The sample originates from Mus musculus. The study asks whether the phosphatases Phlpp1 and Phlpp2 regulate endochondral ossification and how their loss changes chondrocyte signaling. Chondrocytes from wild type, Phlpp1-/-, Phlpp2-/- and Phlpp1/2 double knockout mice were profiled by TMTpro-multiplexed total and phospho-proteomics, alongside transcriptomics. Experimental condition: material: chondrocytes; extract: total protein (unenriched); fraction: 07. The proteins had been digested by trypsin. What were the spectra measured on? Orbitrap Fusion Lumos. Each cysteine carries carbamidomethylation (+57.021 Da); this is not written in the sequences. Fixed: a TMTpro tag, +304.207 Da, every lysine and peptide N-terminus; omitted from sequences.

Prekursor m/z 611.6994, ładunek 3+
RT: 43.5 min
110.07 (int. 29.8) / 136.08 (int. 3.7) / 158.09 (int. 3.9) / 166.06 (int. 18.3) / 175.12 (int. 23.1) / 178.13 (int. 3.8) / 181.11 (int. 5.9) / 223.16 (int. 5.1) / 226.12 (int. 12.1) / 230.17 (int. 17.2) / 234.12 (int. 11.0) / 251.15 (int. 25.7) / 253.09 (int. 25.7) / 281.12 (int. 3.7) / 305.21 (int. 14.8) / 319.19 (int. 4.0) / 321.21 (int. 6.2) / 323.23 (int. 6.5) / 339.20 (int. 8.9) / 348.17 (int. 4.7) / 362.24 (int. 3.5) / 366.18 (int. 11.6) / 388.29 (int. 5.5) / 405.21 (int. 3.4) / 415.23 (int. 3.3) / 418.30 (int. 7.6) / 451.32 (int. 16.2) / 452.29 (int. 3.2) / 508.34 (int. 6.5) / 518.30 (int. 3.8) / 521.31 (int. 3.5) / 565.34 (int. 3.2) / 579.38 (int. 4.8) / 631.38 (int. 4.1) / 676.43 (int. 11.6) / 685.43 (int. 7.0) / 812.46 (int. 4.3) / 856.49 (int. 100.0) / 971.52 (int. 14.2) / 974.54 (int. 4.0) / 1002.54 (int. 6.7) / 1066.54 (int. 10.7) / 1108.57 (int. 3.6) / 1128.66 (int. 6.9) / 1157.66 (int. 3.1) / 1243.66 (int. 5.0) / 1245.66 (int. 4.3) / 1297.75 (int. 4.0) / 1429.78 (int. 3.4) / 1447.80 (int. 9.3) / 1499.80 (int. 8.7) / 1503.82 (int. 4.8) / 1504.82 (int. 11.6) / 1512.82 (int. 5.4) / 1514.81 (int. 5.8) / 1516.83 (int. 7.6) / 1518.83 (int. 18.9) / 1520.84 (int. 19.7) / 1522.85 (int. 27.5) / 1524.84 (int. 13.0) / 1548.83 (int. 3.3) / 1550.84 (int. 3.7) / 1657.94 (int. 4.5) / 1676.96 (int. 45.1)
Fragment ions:
- y_1, 451.32
- intact tag, 305.21
- y_4, 676.43
- b_1, 418.30
- b_3-17, 685.43
- y_2, 508.34
- y_3, 579.38
- b_7, 1157.66
What it could be:
1. IQRPTQEPAGK: 90%
Formula: C68[13C]14H139N19[15N]4O23 | Mass error: -0.1 ppm | Bond coverage: 5 of 10 | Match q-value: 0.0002 | Protein match: Inactive tyrosine-protein kinase PEAK1 (Peak1, Q69Z38) | Location: 731-741 | Organism: Mus musculus | Residues the ladder does not order: Q2-E7